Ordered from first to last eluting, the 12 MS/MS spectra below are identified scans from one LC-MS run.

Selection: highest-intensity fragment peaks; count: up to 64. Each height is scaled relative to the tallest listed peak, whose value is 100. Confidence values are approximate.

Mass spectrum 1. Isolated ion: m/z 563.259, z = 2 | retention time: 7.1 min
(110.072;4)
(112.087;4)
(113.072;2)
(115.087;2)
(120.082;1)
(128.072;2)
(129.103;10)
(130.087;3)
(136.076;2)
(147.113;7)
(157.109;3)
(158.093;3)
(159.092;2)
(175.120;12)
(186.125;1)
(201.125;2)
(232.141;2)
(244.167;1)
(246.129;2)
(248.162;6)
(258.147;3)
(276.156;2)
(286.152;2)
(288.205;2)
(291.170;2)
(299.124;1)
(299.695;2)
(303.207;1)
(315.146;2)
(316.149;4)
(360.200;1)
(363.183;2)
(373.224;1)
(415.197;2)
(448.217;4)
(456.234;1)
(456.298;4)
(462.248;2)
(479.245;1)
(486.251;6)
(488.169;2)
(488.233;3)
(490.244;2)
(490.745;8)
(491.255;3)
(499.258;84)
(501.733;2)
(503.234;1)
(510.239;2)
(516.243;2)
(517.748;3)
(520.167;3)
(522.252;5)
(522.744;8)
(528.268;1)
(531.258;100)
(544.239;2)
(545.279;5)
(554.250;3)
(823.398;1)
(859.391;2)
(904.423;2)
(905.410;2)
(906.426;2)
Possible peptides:
1) REEEM[Oxidation]M[Oxidation]IR (confidence 90%)
Matched intensity: 38% | From protein: Splicing factor, proline- and glutamine-rich (SFPQ, P23246) | Protein positions: 574-581 | Stretches of unproven order: R1-E2
Fragment matches: 175.12 y1, 288.21 y2, 286.15 b2, 415.20 b3, 544.24 b4, 157.11 y1-H2O, 158.09 y1-NH3, 905.41 y7-CH4SO, 516.24 a4, 531.26 prec-CH4SO++, 554.25 prec-H2O++, 112.09 imm. R-NH3

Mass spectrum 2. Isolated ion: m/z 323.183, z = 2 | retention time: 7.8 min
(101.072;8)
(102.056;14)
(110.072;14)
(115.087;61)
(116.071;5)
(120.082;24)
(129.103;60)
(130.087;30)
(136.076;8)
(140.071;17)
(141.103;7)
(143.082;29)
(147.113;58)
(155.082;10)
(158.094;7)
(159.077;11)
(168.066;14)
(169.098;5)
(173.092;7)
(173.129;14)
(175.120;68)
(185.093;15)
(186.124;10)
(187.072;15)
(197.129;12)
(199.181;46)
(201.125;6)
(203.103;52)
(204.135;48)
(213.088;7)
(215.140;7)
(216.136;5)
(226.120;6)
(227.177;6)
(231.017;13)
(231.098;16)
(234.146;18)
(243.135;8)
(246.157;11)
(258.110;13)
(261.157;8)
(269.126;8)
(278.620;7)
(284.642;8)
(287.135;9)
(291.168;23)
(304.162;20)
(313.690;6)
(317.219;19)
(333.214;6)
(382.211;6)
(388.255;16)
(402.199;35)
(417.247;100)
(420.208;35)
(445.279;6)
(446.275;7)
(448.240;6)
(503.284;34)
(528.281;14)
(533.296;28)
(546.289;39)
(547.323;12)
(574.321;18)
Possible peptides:
1) AADALGK (confidence 99%)
Matched intensity: 32% | From protein: Stalled ribosome sensor GCN1 (GCN1, Q92616) | Protein positions: 2367-2373 | Stretches of unproven order: none
Fragment matches: 147.11 y1, 204.14 y2, 317.22 y3, 388.26 y4, 503.28 y5, 574.32 y6, 143.08 b2, 258.11 b3, 129.10 y1-H2O, 130.09 y1-NH3, 186.12 y2-H2O, 115.09 a2

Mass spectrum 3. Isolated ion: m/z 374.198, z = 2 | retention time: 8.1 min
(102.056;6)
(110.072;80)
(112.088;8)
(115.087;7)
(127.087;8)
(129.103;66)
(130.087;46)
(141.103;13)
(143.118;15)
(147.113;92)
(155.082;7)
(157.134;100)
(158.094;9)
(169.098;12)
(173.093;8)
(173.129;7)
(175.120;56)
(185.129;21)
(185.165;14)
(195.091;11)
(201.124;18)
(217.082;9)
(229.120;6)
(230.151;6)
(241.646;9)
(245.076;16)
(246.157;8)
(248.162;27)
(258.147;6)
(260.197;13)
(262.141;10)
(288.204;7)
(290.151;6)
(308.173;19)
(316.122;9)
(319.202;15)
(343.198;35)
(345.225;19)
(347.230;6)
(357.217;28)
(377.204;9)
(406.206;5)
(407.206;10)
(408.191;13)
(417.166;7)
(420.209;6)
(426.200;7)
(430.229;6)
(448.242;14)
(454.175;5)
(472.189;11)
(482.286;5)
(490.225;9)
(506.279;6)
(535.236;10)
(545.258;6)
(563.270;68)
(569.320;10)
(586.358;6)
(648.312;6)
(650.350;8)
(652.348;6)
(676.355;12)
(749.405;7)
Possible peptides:
1) ALDEATK (confidence 99%)
Matched intensity: 44% | From protein: Medium-chain specific acyl-CoA dehydrogenase, mitochondrial (ACADM, P11310) | Protein positions: 295-301 | Stretches of unproven order: none
Fragment matches: 147.11 y1, 248.16 y2, 319.20 y3, 448.24 y4, 563.27 y5, 676.36 y6, 185.13 b2, 129.10 y1-H2O, 130.09 y1-NH3, 230.15 y2-H2O, 430.23 y4-H2O, 545.26 y5-H2O, 157.13 a2, 417.17 int(DEAT), 102.06 imm. E

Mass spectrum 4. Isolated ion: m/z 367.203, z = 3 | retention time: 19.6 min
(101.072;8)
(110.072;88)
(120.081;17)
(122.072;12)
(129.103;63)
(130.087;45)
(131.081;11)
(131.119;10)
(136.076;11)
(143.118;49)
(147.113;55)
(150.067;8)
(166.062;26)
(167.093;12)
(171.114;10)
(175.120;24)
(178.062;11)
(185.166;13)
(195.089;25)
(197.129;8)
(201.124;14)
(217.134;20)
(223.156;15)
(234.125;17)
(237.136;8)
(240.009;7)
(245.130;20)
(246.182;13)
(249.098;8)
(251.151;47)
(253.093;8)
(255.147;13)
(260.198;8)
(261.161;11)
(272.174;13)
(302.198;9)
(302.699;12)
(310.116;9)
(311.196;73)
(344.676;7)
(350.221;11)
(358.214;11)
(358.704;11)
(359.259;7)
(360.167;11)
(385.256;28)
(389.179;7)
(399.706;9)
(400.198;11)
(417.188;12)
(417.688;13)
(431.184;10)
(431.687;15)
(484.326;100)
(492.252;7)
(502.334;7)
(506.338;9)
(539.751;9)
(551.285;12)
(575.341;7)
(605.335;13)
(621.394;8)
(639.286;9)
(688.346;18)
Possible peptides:
1) AVIQHFQEK (confidence 99%)
Matched intensity: 31% | From protein: Amyloid-beta precursor protein (APP, P05067) | Protein positions: 430-438 | Stretches of unproven order: A1-V2, I3-Q4, F6-E8
Fragment matches: 147.11 y1, 551.29 y4, 688.35 y5, 344.68 y5++, 171.11 b2, 129.10 y1-H2O, 130.09 y1-NH3, 143.12 a2, 101.07 imm. Q, 110.07 imm. H, 120.08 imm. F

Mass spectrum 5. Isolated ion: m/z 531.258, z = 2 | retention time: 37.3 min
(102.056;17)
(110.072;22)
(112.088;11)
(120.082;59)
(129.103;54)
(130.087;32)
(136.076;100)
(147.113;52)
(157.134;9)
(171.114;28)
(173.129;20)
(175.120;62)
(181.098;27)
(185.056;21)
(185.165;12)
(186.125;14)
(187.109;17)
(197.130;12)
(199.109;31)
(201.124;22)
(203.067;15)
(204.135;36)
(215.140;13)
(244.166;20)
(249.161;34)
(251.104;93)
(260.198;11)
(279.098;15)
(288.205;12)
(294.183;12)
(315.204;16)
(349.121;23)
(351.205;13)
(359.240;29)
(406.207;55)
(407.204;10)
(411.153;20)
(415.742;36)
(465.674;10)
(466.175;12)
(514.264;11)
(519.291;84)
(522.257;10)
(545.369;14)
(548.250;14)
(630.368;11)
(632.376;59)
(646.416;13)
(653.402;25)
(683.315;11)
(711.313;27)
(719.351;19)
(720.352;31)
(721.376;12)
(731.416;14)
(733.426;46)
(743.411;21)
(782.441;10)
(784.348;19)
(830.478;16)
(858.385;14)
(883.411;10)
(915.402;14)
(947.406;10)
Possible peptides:
1) ERDFYFGK (confidence 99%)
Matched intensity: 31% | Stretches of unproven order: E1-F4
Fragment matches: 147.11 y1, 204.14 y2, 351.21 y3, 514.26 y4, 548.25 b4, 711.31 b5, 858.39 b6, 915.40 b7, 129.10 y1-H2O, 130.09 y1-NH3, 186.13 y2-H2O, 187.11 y2-NH3, 102.06 a1, 683.32 a5, 522.26 prec-H2O++, 112.09 imm. R-NH3, 120.08 imm. F, 136.08 imm. Y

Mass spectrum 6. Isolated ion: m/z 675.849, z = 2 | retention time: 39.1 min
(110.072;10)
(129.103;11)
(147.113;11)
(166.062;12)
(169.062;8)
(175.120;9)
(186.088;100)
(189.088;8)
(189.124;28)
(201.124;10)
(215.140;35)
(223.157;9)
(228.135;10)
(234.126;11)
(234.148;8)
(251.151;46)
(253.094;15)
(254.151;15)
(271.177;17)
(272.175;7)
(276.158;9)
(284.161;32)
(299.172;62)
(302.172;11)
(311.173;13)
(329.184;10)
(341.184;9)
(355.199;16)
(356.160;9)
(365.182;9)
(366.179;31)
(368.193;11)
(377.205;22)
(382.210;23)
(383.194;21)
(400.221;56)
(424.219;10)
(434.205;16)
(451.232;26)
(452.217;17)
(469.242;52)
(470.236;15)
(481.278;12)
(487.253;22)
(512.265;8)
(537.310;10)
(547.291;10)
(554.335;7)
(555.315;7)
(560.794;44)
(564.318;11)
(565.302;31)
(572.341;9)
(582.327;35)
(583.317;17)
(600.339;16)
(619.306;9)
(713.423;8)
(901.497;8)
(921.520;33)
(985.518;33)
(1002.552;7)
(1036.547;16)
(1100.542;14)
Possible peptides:
1) LHDPEGM[Oxidation]GIIPR (confidence 90%)
Matched intensity: 18% | From protein: Kinesin-1 heavy chain (KIF5B, P33176) | Protein positions: 99-110 | Stretches of unproven order: P4-I10
Fragment matches: 175.12 y1, 272.18 y2, 985.52 y9, 1100.54 y10, 619.31 y11++, 251.15 b2, 366.18 b3, 921.52 y9-CH4SO, 1036.55 y10-CH4SO, 223.16 a2, 110.07 imm. H

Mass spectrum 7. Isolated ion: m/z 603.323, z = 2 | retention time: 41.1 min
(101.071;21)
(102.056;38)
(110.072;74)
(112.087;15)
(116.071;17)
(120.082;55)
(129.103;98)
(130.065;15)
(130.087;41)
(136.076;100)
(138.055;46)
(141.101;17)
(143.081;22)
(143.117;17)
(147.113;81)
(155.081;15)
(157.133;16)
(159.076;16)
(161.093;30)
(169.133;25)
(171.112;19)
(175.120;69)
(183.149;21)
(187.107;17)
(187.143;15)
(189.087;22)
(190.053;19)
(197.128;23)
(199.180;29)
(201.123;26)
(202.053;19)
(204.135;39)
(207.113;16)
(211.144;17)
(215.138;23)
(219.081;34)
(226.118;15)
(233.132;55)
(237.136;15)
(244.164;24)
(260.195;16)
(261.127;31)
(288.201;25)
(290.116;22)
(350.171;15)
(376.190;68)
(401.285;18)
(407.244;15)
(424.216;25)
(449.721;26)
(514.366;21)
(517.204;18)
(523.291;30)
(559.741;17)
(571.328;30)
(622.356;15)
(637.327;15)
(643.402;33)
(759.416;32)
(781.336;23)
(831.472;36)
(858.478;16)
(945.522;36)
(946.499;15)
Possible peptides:
1) M[Oxidation]LSVHVVGYGK (confidence 99%)
Matched intensity: 39% | From protein: Nardilysin (NRDC, O43847) | Protein positions: 1082-1092 | Stretches of unproven order: M1-L2, G8-Y9
Fragment matches: 147.11 y1, 204.14 y2, 424.22 y4, 523.29 y5, 622.36 y6, 759.42 y7, 858.48 y8, 945.52 y9, 261.13 b2, 129.10 y1-H2O, 130.09 y1-NH3, 187.11 y2-NH3, 350.17 y3-NH3, 197.13 b2-CH4SO, 233.13 a2, 110.07 imm. H, 136.08 imm. Y

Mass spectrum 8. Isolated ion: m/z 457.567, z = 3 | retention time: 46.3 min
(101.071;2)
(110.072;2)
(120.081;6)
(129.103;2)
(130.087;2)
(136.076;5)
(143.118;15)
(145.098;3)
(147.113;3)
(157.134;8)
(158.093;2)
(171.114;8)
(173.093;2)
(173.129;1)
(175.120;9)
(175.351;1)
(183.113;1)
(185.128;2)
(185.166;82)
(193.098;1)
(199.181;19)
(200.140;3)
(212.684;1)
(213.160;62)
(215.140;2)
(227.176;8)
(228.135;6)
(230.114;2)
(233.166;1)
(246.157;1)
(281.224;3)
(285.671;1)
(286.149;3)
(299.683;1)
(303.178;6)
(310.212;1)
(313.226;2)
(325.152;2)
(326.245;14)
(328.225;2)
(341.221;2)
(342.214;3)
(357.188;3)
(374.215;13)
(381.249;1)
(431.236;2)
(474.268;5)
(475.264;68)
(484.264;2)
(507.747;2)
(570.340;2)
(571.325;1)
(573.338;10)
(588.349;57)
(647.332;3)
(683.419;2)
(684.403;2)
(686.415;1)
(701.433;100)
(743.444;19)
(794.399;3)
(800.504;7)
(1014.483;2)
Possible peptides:
1) AITAGYFYHTAR (confidence 90%)
Matched intensity: 8% | From protein: Pre-mRNA-splicing factor ATP-dependent RNA helicase DHX16 (DHX16, O60231) | Protein positions: 942-953 | Stretches of unproven order: A1-I2, T3-A4, G5-Y6, H9-T10
Fragment matches: 175.12 y1, 246.16 y2, 484.26 y4, 647.33 y5, 794.40 y6, 1014.48 y8, 507.75 y8++, 185.13 b2, 158.09 y1-NH3, 157.13 a2, 110.07 imm. H, 120.08 imm. F, 136.08 imm. Y
Likely interfering peptide: AVGIVGIER, 2+, precursor 457.28. Ions: 171.11 b2, 228.14 b3, 341.22 b4, 474.27 y4, 573.34 y5, 743.44 y7

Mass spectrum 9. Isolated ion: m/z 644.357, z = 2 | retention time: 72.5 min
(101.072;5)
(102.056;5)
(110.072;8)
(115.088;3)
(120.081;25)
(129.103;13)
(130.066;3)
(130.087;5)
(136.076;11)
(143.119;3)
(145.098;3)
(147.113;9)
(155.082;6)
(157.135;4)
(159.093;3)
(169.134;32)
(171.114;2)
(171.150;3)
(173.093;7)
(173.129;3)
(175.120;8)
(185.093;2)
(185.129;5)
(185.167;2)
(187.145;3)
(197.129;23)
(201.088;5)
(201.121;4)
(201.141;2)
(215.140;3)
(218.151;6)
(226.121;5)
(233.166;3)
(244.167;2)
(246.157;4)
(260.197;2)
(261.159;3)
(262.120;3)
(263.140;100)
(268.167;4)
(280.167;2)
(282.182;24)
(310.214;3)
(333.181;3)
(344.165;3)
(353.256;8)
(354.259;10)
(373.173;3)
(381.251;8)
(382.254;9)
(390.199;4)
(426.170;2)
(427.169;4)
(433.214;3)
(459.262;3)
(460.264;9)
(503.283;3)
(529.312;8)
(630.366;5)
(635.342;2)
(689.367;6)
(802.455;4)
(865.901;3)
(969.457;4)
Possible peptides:
1) ATAELIWLNEK (confidence 90%)
Matched intensity: 16% | From protein: Microtubule-actin cross-linking factor 1, isoforms 1/2/3/4/5 (MACF1, Q9UPN3) | Protein positions: 689-699 | Stretches of unproven order: A1-T2, A3-E4, N9-E10
Fragment matches: 147.11 y1, 390.20 y3, 503.28 y4, 689.37 y5, 802.46 y6, 173.09 b2, 373.17 b4, 129.10 y1-H2O, 130.09 y1-NH3, 155.08 b2-H2O, 226.12 b3-H2O, 145.10 a2, 635.34 prec-H2O++, 102.06 imm. E, 159.09 imm. W

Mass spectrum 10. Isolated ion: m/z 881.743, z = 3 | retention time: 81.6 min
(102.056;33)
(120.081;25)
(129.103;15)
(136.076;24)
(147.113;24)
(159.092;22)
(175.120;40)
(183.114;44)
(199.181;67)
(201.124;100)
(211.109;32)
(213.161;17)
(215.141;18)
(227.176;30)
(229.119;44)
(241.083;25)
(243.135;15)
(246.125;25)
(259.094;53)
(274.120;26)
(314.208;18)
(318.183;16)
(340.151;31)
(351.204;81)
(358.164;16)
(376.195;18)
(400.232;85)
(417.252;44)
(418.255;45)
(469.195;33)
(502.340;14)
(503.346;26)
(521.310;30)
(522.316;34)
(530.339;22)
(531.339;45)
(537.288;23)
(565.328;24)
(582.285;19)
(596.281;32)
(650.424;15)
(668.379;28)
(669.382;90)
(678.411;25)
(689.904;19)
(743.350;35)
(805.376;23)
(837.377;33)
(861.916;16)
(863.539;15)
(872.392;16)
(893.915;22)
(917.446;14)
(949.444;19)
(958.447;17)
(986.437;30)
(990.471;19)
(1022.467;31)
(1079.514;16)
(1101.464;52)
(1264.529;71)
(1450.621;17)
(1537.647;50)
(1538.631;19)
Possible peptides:
1) EVEELEQLTQQLM[Oxidation]QDM[Oxidation]EHPQR (confidence 90%)
Matched intensity: 30% | From protein: Zyxin (ZYX, Q15942) | Protein positions: 355-375 | Stretches of unproven order: E1-V2, E4-L5, E6-Q7, T9-E17, P19-Q20
Fragment matches: 175.12 y1, 400.23 y3, 537.29 y4, 837.38 y13++, 893.92 y14++, 1022.47 y16++, 229.12 b2, 358.16 b3, 805.38 y13-CH4SO++, 861.92 y14-CH4SO++, 949.44 y15-NH3++, 990.47 y16-CH4SO++, 211.11 b2-H2O, 340.15 b3-H2O, 469.20 b4-H2O, 582.29 b5-H2O, 102.06 a1, 201.12 a2
Likely interfering peptide: LISWYDNEFGYSNR, 2+, precursor 882.41. Ions: 227.18 b2, 314.21 b3, 376.20 y3, 596.28 y5, 743.35 y6, 872.39 y7, 986.44 y8, 1101.46 y9, 1264.53 y10, 1537.65 y12

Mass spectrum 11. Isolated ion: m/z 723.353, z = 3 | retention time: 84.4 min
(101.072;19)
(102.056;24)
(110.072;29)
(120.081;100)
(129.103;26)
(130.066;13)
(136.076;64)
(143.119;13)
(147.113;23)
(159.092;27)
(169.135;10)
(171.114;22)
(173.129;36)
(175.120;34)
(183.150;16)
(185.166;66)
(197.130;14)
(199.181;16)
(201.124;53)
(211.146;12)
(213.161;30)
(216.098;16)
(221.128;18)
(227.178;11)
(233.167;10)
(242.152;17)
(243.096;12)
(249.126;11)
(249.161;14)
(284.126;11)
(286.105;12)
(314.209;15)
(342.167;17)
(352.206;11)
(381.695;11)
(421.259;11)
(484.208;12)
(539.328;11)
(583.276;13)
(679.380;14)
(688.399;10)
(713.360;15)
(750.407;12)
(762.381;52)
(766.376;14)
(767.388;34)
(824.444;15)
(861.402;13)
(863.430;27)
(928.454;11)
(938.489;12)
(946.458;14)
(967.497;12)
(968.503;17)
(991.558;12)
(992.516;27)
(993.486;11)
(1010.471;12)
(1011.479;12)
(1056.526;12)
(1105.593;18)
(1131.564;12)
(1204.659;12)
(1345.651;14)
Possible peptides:
1) VISEPGEAEVFM[Oxidation]TPEDFVR (confidence 90%)
Matched intensity: 34% | From protein: Calcium uptake protein 1, mitochondrial (MICU1, Q9BPX6) | Protein positions: 136-154 | Stretches of unproven order: V1-I2, S3-F11, P14-D16, F17-V18
Fragment matches: 175.12 y1, 421.26 y3, 762.38 y6, 381.70 y6++, 863.43 y7, 1010.47 y8, 213.16 b2, 861.40 y15-H2O++, 993.49 b10-H2O, 185.17 a2, 284.13 int(EPG), 484.21 int(PGEAE), 583.28 int(PGEAEV), 102.06 imm. E, 120.08 imm. F, 1011.48 y8 M+1

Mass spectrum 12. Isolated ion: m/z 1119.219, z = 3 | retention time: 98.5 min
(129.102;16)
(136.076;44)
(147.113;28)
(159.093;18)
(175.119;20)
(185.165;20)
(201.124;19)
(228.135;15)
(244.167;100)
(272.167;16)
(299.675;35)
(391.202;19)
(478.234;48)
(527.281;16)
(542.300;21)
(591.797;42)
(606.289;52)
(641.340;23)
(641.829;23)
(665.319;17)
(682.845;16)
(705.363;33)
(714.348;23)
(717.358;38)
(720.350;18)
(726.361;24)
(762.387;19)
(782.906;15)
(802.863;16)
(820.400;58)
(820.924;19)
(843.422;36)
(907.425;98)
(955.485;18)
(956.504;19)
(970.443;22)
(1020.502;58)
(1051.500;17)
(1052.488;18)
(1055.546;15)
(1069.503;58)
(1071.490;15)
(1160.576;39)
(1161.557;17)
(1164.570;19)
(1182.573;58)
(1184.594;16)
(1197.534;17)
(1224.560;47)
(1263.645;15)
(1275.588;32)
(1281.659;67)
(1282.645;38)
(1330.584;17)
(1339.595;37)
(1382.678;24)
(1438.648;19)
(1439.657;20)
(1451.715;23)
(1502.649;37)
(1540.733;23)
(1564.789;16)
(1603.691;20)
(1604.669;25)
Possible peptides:
1) EVDPTGHSFVLVTSLGLTYDGM[Oxidation]LSDVQSM[Oxidation]PK (confidence 99%)
Matched intensity: 69% | From protein: Melanoma-associated antigen 10 (MAGEA10, P43363) | Protein positions: 193-223 | Stretches of unproven order: E1-F9, S14-L17, G21-M22
Fragment matches: 147.11 y1, 244.17 y2, 391.20 y3, 478.23 y4, 606.29 y5, 705.36 y6, 820.40 y7, 907.43 y8, 1020.50 y9, 1224.56 y11, 1339.60 y12, 1502.65 y13, 1603.69 y14, 970.44 b9, 1069.50 b10, 1182.57 b11, 591.80 b11++, 1281.66 b12, 1382.68 b13, 129.10 y1-H2O, 843.42 y8-CH4SO, 956.50 y9-CH4SO, 1275.59 y12-CH4SO, 1438.65 y13-CH4SO, 1184.59 y22-H2O++, 1051.50 b10-H2O, 1164.57 b11-H2O, 1263.65 b12-H2O, 682.85 b13-H2O++, 1451.72 b14-H2O, 726.36 b14-H2O++, 1564.79 b15-H2O, 782.91 b15-H2O++, 201.12 a2, 228.14 int(VQ), 136.08 imm. Y, 1439.66 y13-CH4SO M+1

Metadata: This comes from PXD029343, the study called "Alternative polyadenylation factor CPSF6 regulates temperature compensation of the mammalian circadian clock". Species: Homo sapiens. The sample: strain: U-2 OS; material: cells. The enzyme used for digestion was trypsin. MS/MS on Q Exactive HF, fragmentation by HCD.